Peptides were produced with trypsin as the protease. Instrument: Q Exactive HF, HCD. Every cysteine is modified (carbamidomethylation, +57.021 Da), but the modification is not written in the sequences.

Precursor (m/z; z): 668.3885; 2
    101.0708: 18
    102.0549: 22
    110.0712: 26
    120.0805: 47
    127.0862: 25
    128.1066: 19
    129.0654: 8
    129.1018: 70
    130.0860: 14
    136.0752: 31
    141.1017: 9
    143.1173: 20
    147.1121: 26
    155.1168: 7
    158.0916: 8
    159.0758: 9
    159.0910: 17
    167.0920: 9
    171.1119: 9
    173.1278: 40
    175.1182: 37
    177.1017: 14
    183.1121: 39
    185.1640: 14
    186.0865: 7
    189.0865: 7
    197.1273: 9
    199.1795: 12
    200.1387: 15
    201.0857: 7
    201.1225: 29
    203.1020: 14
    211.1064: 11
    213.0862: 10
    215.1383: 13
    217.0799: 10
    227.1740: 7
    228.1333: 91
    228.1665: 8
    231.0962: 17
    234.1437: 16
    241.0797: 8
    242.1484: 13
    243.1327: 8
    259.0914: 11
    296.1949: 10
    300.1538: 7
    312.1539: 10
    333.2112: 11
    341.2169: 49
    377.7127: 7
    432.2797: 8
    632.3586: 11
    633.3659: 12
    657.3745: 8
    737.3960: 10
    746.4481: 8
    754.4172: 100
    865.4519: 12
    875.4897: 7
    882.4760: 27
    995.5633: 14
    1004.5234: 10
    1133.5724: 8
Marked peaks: 175.12 y1 +R | 754.42 y7 | 377.71 y7++ | 882.48 y8 +Q | 995.56 y9 +L | 228.13 b2 +LN | 341.22 b3 +L | 158.09 y1-NH3 | 737.40 y7-NH3 | 865.45 y8-NH3 | 211.11 b2-NH3 | 200.14 a2 | 101.07 immonium Q
Top hit: LNLLQPPNATVR
Reliability: 99%
PTMs: none
Explained intensity: 33%
Bonds covered: 5 of 11
Measured neutral mass: 1334.762 Da
Order not fixed by the main ion series: L1-N2, P6-V11